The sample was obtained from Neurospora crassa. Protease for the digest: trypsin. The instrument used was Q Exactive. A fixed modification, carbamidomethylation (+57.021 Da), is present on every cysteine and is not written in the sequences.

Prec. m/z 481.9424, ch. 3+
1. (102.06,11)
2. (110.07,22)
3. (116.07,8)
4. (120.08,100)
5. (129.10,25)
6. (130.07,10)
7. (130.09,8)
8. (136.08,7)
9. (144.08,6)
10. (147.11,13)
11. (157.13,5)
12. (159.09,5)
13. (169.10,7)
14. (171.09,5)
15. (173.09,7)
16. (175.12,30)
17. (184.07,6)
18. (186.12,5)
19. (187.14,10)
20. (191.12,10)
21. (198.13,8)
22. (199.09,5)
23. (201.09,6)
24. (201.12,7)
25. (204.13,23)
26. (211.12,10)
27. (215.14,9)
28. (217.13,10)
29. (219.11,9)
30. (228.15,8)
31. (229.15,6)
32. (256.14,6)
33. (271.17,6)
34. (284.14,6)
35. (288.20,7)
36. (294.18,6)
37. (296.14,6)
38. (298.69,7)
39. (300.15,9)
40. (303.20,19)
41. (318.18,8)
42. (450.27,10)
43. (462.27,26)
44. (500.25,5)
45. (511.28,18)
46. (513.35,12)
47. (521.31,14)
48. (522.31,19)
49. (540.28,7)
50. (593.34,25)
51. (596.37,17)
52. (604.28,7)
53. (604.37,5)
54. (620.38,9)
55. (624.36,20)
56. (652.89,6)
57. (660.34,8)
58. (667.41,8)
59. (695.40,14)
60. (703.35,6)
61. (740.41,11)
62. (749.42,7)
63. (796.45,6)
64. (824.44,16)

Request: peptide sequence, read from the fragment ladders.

A neutral mass of 1442.805 Da follows from the precursor at m/z 481.9424 with charge 3+.

Reading the y ions from the C-terminus, with water plus a proton (19.018) as the start:
y1 147.11: +128.09 = K
y2 204.13: +57.02 = G
y3 303.20: +99.07 = V
y4 450.27: +147.07 = F
y5 521.31: +71.04 = A
y6 620.38: +99.07 = V
y7 749.42: +129.04 = E
Taking the last y ion from MH+ leaves 694.39 = residues not identified by this step

b series | from N-terminus | start H+ (1.007):
b2 228.15: +227.14 = tentatively A + R, or L/I + N, or Q + V, order unknown
b4 511.28: +283.13 = tentatively P + W, order unknown
b5 624.36: +113.08 = L/I
b6 695.40: +71.04 = A
b7 824.44: +129.04 = E

Partial sequence: <gap 227.14><gap 283.13>LAEVAFVGK. Any L could be I.

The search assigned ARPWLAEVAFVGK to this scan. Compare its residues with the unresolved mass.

AR accounts for the 227.14 gap (calc. 227.138).
PW accounts for the 283.13 gap (calc. 283.132).
Its calculated mass is 1442.803 Da, and the precursor gives 1442.805.

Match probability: 99%
Peaks accounted for: E immonium at 102.06, F immonium at 120.08, y1-H2O+ at 129.10, y1-NH3+ at 130.09, y1+ at 147.11, W immonium at 159.09, y2-H2O+ at 186.12, y2+ at 204.13, b2-NH3+ at 211.12, b2+ at 228.15, b4++ at 256.14, int. AEV at 300.15, y3+ at 303.20, int. VAF at 318.18, y4+ at 450.27, int. WLAE at 500.25, b4+ at 511.28, y5+ at 521.31, a5+ at 596.37, y6+ at 620.38, b5+ at 624.36, a6+ at 667.41, b6+ at 695.40, y7+ at 749.42, a7+ at 796.45, b7+ at 824.44